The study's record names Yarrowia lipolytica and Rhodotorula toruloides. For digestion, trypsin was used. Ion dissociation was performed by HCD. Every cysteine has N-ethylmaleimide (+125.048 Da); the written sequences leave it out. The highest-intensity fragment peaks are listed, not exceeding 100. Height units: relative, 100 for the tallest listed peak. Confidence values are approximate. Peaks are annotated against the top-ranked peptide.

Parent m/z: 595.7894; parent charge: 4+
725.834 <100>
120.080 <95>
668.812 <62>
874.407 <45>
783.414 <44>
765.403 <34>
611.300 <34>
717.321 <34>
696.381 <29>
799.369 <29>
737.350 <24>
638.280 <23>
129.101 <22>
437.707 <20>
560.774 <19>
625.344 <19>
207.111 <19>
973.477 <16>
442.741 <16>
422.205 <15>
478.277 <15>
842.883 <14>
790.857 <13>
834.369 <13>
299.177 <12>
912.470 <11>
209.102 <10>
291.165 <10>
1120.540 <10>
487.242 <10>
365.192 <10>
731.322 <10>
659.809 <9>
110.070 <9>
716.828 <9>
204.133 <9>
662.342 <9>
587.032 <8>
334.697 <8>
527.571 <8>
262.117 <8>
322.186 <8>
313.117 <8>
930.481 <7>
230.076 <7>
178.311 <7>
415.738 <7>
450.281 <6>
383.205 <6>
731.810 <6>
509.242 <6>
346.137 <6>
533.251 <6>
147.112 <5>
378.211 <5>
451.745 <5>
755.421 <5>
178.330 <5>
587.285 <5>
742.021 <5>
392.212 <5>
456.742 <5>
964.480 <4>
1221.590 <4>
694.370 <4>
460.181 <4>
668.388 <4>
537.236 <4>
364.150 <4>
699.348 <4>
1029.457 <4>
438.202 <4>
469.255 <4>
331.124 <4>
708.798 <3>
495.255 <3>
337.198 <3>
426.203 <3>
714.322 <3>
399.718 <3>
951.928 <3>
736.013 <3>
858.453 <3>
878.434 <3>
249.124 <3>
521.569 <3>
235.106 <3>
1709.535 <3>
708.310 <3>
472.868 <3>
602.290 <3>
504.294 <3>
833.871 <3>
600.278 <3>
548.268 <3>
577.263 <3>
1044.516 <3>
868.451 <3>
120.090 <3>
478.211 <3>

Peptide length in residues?
Residues: 22.

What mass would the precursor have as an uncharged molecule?
The calculation (m/z − 1.00728) × 4 returns 2379.128 Da.

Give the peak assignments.
110.070  immonium H
120.080  immonium F
129.101  a2
147.112  y1
204.133  y2
207.111  SF-28 internal
209.102  AH internal
230.076  ND internal
235.106  SF internal
249.124  TF internal
262.117  FN internal
291.165  y3
322.186  AHI internal
331.124  NDT internal
337.198  a4
346.137  DTF-18 internal
364.150  DTF internal
365.192  b4
383.205  b8-18^2
392.212  b8^2
422.205  y4
437.707  y8^2
450.281  a5
456.742  b9-18^2
469.255  AHIF internal
478.277  b5
487.242  y9^2
533.251  y14^3
537.236  y5
560.774  y10^2
602.290  y11-18^2
611.300  y11^2
625.344  b6
638.280  y6
659.809  y12-18^2
668.388  a7
668.812  y12^2
696.381  b7
716.828  y13-18^2
717.321  y13-17^2
725.834  y13^2
737.350  y7
742.021  y20^3
755.421  a8
765.403  b8-18
783.414  b8
790.857  y14-17^2
799.369  y14^2
833.871  y15-18^2
834.369  y15-17^2
842.883  y15^2
874.407  y8
912.470  b9-18
930.481  b9
951.928  y17^2
973.477  y9
1044.516  b10
1120.540  y10
1221.590  y11

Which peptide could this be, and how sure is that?
GVAHIFASFNDTFVHVTDMSGK
Assignment confidence: secure